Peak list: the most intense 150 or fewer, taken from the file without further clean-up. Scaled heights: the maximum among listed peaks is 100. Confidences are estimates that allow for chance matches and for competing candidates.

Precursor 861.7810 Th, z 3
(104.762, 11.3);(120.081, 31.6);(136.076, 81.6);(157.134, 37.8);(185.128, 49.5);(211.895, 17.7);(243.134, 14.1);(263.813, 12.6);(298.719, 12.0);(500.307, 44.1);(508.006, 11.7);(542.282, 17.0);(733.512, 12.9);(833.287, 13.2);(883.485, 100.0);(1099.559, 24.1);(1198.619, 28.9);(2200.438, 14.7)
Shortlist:
1) ALEEVIYFASYVVTDPANTPLE(+14.02)K | 40%
2) other | 60%
Measured neutral mass: 2582.321 Da
Peak annotations: y4 500.307, y8 883.485, y10 +TD 1099.559, y11 +V 1198.619, b2 +AL 185.128, b5 +EEV 542.282, a2 157.134, int(LE) 243.134, immonium F 120.081, immonium Y 136.076

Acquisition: The sample derives from Bacillus subtilis subsp. subtilis str. 168. Sample conditions: strain: 168. Peptides were generated by digestion with trypsin. For these measurements the instrument was Q Exactive.